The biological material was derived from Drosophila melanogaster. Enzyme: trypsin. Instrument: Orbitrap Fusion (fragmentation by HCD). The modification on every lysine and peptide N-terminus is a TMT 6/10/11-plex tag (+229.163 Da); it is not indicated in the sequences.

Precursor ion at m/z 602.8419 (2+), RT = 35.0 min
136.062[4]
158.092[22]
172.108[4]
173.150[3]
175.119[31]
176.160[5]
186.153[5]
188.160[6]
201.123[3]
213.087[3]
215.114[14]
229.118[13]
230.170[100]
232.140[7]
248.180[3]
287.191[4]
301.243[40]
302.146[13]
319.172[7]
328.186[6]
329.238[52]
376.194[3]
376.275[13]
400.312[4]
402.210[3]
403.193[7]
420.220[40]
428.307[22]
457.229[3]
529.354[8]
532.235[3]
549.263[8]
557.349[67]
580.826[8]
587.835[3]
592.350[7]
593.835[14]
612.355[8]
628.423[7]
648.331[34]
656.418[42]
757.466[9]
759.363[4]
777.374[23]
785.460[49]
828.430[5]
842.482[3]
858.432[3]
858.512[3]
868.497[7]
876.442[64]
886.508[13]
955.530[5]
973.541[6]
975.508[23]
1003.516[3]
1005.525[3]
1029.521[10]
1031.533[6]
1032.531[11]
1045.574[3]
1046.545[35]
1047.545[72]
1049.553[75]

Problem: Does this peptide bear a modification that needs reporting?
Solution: None.

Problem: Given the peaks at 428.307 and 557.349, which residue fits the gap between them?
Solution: The distance between the peaks is 129.042, which fits the residue mass of glutamate (E), 129.043.

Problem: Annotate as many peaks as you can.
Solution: y1 +R = 175.119; y2 +G = 232.140; y3 +S = 319.172; y4 +T = 420.220; y5 +E = 549.263; y6 +V = 648.331; y7 +E = 777.374; y8 +V = 876.442; b1 +V = 329.238; b2 +V = 428.307; b3 +E = 557.349; b4 +V = 656.418; b5 +E = 785.460; b6 +T = 886.508; b7 +S = 973.541; y1-NH3 = 158.092; y2-NH3 = 215.114; y3-NH3 = 302.146; y4-H2O = 402.210; y4-NH3 = 403.193; y5-NH3 = 532.235; y7-H2O = 759.363; y8-H2O = 858.432; b6-H2O = 868.497; b7-H2O = 955.530; a1 = 301.243; a2 = 400.312; a3 = 529.354; a4 = 628.423; a5 = 757.466; a6 = 858.512; precursor-H2O^2 = 593.835; VE-CO internal = 201.123; VE internal = 229.118; VEV internal = 328.186; VEVE internal = 457.229; whole tag = 230.170

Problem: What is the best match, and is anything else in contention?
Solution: VVEVETSGR
ID confidence: 99%